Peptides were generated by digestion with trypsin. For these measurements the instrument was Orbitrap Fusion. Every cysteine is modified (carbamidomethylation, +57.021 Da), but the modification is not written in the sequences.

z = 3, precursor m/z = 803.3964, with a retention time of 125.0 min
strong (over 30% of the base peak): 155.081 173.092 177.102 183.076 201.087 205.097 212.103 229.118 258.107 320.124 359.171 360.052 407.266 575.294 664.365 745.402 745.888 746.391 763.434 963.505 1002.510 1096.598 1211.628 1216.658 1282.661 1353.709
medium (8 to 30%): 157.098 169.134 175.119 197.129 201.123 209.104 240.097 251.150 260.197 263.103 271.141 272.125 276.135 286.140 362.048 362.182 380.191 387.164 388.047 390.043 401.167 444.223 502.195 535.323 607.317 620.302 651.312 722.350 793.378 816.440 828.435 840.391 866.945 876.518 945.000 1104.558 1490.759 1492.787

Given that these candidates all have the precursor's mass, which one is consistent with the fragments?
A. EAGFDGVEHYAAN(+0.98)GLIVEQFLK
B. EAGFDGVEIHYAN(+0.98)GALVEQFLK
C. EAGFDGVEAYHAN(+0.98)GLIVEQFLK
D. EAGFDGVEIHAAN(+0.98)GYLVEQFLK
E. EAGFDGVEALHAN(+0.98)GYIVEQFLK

D, i.e. EAGFDGVEIHAAN(+0.98)GYLVEQFLK.

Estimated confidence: 0.99
Assigned peaks:
| m/z | ion |
|---|---|
| 260.197 | y2 |
| 407.266 | y3 |
| 535.323 | y4 |
| 664.365 | y5 |
| 763.434 | y6 |
| 876.518 | y7 |
| 1096.598 | y9 |
| 1211.628 | y10 |
| 1282.661 | y11 |
| 1353.709 | y12 |
| 1490.759 | y13 |
| 745.888 | y13++ |
| 866.945 | y15++ |
| 945.000 | y17++ |
| 1002.510 | y18++ |
| 1104.558 | y20++ |
| 201.087 | b2 |
| 258.107 | b3 |
| 183.076 | b2-H2O |
| 240.097 | b3-H2O |
| 387.164 | b4-H2O |
| 502.195 | b5-H2O |
| 173.092 | a2 |
| 157.098 | internal GV |
| 177.102 | internal GF-CO |
| 201.123 | internal VE-CO |
| 205.097 | internal GF |
| 209.104 | internal HA |
| 229.118 | internal VE |
| 251.150 | internal IH |
| 263.103 | internal FD |
| 272.125 | internal DGV |
| 276.135 | internal QF |
| 286.140 | internal GVE |
| 320.124 | internal GFD |
| 362.182 | internal EIH-H2O |
| 380.191 | internal EIH |
| 401.167 | internal DGVE |
| 746.391 | y13++ iso1 |